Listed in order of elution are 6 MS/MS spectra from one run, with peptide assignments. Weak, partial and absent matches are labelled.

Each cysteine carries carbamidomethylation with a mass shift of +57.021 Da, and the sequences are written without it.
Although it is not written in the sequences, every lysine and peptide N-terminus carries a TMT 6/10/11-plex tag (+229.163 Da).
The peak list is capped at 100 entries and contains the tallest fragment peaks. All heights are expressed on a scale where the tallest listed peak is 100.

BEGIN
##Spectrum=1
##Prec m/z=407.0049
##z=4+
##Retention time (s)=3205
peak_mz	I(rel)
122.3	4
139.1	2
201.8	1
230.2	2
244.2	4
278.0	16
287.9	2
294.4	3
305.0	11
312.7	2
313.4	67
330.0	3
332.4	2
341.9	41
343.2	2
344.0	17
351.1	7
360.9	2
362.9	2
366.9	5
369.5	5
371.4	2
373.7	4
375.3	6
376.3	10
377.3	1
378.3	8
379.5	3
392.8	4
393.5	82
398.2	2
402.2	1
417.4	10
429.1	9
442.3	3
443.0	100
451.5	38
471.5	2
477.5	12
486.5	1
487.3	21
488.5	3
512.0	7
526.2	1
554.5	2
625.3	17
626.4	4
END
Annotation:
m/z 376.3: y1
m/z 371.4: y4^2
m/z 344.0: b2^2
m/z 393.5: b3^2
m/z 443.0: b4^2
m/z 625.3: b7^2
m/z 477.5: b5-98^2 or y2
m/z 377.3: y1 M+1
ID: KVVVS[+79.9663]PTK
Confidence: good, 90%
Alternative assignments: KVVVSPT[+79.9663]K (speculative, 5%)
Same sequence; the site is what is uncertain.
Intensity explained: 44%
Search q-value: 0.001

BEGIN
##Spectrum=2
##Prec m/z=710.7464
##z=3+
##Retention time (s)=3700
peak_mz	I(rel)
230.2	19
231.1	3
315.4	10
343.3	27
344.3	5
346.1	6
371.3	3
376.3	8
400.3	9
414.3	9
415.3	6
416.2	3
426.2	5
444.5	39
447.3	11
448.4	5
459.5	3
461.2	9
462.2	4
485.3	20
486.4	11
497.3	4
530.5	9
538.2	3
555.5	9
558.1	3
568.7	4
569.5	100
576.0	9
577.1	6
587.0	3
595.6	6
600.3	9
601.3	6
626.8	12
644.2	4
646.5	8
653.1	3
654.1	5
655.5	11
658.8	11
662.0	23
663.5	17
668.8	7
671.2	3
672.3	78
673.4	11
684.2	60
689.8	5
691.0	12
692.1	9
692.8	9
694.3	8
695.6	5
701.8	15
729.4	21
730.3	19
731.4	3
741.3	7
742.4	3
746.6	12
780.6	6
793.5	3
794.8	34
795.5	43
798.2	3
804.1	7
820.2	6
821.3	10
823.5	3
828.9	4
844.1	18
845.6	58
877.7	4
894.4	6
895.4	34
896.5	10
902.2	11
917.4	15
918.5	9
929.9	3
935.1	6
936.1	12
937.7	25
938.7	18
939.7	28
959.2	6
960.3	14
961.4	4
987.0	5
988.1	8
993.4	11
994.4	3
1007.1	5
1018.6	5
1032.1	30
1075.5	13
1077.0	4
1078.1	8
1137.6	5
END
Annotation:
m/z 376.3: y1
m/z 447.3: y2
m/z 672.3: y4
m/z 993.4: y7
m/z 497.3: y7^2
m/z 795.5: y11^2
m/z 844.1: y12^2
m/z 343.3: b1
m/z 444.5: b2
m/z 780.6: b6
m/z 1137.6: b7
m/z 569.5: b7^2
m/z 646.5: b9^2
m/z 655.5: y4-17
m/z 371.3: y5-98^2
m/z 845.6: y13-98^2
m/z 793.5: b12-98^2
m/z 315.4: a1
m/z 673.4: y4 M+1
m/z 994.4: y7 M+1
ID: ITPPAAKPGS[+79.9663]PQAK
Confidence: firm, 99%
Intensity explained: 36%
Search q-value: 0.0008

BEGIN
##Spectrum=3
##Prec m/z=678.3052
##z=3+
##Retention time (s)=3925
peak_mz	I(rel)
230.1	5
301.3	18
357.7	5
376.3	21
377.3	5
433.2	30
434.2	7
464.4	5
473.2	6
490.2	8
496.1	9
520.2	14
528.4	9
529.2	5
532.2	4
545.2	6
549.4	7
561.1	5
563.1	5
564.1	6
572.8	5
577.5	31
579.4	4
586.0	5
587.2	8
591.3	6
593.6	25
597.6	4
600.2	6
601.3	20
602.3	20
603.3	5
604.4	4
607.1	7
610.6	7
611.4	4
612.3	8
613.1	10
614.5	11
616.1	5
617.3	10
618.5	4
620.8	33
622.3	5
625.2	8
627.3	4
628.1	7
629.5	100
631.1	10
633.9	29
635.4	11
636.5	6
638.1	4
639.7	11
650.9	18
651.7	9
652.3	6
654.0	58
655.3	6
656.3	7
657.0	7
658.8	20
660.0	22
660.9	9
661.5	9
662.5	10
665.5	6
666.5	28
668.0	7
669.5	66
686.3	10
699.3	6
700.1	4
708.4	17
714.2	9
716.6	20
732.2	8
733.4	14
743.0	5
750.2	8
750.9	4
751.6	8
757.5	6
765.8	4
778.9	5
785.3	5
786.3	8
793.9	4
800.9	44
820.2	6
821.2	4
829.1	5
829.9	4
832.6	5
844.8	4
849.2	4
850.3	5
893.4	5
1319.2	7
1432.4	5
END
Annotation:
m/z 376.3: y1
m/z 433.2: y2
m/z 520.2: y3
m/z 635.4: y4
m/z 750.2: y5
m/z 587.2: b3
m/z 686.3: b4
m/z 577.5: b8^2
m/z 800.9: b12^2
m/z 617.3: y4-18
m/z 733.4: y5-17
m/z 625.2: y10-98^2
m/z 464.4: b7-98^2
m/z 593.6: b9-98^2
m/z 650.9: b10-98^2
m/z 708.4: b11-98^2
m/z 732.2: y12-98^2 or y5-18
m/z 377.3: y1 M+1
m/z 434.2: y2 M+1
m/z 618.5: y4-18 M+1
ID: IEDVGS[+79.9663]DEEDDSGK
Confidence: good, 90%
Intensity explained: 26%

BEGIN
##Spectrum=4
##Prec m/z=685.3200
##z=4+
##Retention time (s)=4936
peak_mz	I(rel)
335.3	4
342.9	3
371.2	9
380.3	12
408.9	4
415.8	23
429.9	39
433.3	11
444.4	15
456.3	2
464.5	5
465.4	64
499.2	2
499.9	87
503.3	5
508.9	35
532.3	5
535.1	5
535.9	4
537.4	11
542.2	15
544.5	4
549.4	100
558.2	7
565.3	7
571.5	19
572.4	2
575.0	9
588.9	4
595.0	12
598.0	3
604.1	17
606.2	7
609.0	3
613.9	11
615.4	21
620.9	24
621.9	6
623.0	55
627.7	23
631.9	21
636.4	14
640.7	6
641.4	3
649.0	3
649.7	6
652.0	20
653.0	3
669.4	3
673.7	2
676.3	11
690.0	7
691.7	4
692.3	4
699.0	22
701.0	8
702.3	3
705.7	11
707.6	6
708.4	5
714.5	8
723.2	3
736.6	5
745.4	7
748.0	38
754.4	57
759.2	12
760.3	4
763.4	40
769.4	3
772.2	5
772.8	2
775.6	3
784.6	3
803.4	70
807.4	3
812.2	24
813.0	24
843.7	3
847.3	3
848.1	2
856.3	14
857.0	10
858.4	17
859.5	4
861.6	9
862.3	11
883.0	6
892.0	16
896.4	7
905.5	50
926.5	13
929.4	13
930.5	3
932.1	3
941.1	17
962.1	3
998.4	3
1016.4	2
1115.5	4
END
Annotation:
m/z 433.3: y2
m/z 532.3: y3
m/z 669.4: y4
m/z 444.4: y6^2
m/z 537.4: y8^2
m/z 620.9: y9^2
m/z 748.0: y11^2
m/z 542.2: y12^3
m/z 905.5: y14^2
m/z 604.1: y14^3
m/z 941.1: y15^2
m/z 627.7: y15^3
m/z 615.4: b3
m/z 702.3: b4
m/z 759.2: b5
m/z 380.3: b5^2
m/z 858.4: b6
m/z 429.9: b6^2
m/z 929.4: b7
m/z 465.4: b7^2
m/z 1115.5: b9
m/z 623.0: b10^2
m/z 926.5: b15^2
m/z 699.0: y11-98^2
m/z 892.0: y15-98^2
m/z 613.9: b10-18^2
m/z 701.0: b12-98^2
m/z 784.6: b13-98^2
m/z 508.9: b8^2 or y7^2
m/z 862.3: b14^2 or y13^2
m/z 760.3: b5 M+1
m/z 859.5: b6 M+1
m/z 930.5: b7 M+1
ID: HTFSGVASVESS[+79.9663]S[+79.9663]GEAFHVGK
Confidence: fair, 65%
Alternative assignments: HTFSGVASVES[+79.9663]SS[+79.9663]GEAFHVGK (speculative, 20%); HTFSGVASVES[+79.9663]S[+79.9663]SGEAFHVGK (speculative, 5%); HTFSGVAS[+79.9663]VESSS[+79.9663]GEAFHVGK (speculative, 5%)
Same sequence; the site is what is uncertain.

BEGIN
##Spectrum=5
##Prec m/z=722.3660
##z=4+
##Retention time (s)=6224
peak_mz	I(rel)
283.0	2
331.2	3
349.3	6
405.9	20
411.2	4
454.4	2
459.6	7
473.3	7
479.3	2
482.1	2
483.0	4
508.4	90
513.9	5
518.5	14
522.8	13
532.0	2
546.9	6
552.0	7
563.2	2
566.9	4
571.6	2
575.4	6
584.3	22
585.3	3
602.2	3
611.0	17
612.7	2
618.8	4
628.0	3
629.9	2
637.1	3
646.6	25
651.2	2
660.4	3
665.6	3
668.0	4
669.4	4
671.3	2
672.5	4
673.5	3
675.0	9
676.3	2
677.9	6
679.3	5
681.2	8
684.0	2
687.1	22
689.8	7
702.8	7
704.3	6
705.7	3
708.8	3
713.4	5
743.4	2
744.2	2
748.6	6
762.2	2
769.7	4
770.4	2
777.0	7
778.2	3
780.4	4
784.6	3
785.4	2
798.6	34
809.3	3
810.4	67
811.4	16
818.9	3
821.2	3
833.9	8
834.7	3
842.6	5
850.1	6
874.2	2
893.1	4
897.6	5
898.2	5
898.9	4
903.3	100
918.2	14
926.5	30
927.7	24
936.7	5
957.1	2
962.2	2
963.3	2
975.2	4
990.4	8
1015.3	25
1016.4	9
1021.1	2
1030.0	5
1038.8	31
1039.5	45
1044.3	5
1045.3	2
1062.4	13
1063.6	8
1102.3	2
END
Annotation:
m/z 821.2: y7
m/z 918.2: y8
m/z 1015.3: y9
m/z 508.4: y9^2
m/z 798.6: y15^2
m/z 926.5: y19^2
m/z 990.4: y21^2
m/z 1038.8: y22^2
m/z 331.2: b1
m/z 584.3: b4
m/z 810.4: b6
m/z 405.9: b6^2
m/z 611.0: b12^2
m/z 675.0: b14^2
m/z 585.3: b4 M+1
m/z 811.4: b6 M+1
m/z 1016.4: y9 M+1
ID: TPGVLLPGAGGAAGFGMTSPPPPTS[+79.9663]PSR
Confidence: fair, 75%
Alternative assignments: TPGVLLPGAGGAAGFGMTSPPPPTSPS[+79.9663]R (speculative, 15%); TPGVLLPGAGGAAGFGMTSPPPPT[+79.9663]SPSR (speculative, 5%)
Same sequence; the site is what is uncertain.

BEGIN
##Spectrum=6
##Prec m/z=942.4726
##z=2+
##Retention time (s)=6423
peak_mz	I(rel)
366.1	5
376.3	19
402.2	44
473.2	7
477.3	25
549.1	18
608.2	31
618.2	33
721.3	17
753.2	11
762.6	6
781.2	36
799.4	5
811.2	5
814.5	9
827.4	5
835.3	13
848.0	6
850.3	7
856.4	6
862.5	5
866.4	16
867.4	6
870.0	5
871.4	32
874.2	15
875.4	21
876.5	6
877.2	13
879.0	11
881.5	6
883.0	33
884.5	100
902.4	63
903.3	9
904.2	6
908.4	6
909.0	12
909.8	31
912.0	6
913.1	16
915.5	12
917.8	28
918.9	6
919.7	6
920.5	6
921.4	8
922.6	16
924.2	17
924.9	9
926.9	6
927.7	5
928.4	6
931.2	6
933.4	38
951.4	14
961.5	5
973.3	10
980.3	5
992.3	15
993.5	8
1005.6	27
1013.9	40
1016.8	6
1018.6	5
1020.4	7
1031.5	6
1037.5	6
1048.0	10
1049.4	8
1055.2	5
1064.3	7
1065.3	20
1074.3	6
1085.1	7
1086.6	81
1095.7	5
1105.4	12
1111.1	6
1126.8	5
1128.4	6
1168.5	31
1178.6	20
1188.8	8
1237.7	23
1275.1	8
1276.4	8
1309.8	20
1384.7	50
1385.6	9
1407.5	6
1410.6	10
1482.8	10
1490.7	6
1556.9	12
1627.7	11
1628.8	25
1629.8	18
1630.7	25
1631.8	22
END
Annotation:
m/z 376.3: y1
m/z 477.3: y2
m/z 608.2: y3
m/z 721.3: y4
m/z 835.3: y5
m/z 1005.6: y7
m/z 1168.5: y8
m/z 1482.8: y10
m/z 799.4: y11^2
m/z 402.2: b2
m/z 549.1: b3
m/z 992.3: b6
m/z 1049.4: b7
m/z 1276.4: b9
m/z 1407.5: b10
m/z 875.4: y6-17
m/z 1237.7: y9-98
m/z 1384.7: y10-98
m/z 618.2: b4-98
m/z 951.4: b7-98
m/z 1031.5: b7-18
m/z 1178.6: b9-98
m/z 1410.6: b11-98
m/z 1490.7: b11-18
m/z 933.4: prec-18^2
m/z 876.5: y6-17 M+1
m/z 1385.6: y10-98 M+1
ID: GDFS[+79.9663]YIGNLMTK
Confidence: firm, 99%
Intensity explained: 33%
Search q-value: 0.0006

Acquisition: The sample derives from Homo sapiens. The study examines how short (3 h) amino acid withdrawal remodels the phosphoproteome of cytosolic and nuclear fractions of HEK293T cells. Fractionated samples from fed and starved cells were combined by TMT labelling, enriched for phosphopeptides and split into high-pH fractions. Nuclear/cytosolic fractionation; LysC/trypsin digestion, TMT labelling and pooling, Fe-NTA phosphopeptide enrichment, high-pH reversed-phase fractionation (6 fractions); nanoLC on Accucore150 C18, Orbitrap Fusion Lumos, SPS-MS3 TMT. The sample: strain: HEK293T; material: cells; extract: phosphopeptide enrichment (Fe-NTA); fraction: 1. Enzymatic digestion was performed using trypsin. Measured on Orbitrap Fusion Lumos (CID). Fragment m/z values are accurate only to about 0.5.